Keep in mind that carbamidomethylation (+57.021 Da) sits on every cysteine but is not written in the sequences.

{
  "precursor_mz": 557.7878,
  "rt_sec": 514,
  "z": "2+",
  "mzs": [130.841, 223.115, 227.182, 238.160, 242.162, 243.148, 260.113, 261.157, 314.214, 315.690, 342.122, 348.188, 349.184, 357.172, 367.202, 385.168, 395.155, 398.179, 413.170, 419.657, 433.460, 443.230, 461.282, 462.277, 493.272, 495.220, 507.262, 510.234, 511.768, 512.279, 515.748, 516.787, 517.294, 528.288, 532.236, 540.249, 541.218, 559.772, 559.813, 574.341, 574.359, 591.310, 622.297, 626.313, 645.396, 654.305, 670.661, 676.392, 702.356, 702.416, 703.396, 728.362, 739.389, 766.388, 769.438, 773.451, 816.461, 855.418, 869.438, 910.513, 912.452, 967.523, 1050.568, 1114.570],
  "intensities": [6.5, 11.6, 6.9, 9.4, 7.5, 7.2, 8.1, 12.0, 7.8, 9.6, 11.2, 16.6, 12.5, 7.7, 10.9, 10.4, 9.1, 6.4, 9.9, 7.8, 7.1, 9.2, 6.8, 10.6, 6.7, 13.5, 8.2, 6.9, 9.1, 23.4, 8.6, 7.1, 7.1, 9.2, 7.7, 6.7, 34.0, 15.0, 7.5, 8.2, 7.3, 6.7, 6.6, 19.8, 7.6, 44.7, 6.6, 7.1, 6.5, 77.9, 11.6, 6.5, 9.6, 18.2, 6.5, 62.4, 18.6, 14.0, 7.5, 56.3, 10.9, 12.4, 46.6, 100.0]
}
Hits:
1. M(+15.99)GHAGAIISGGK [0.80]
2. M(+15.99)GHAGALISGGK [0.20]
Fragment annotation (best match):
* 261.157 = y(3)
* 348.188 = y(4)
* 574.359 = y(6)
* 645.396 = y(7)
* 702.416 = y(8)
* 773.451 = y(9)
* 910.513 = y(10)
* 967.523 = y(11)
* 342.122 = b(3)
* 541.218 = b(6)
* 654.305 = b(7)
* 243.148 = y(3)-18
* 395.155 = b(4)-18
* 626.313 = a(7)
* 1114.570 = precursor

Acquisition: The proteins were cleaved with trypsin. What were the spectra measured on? timsTOF Pro.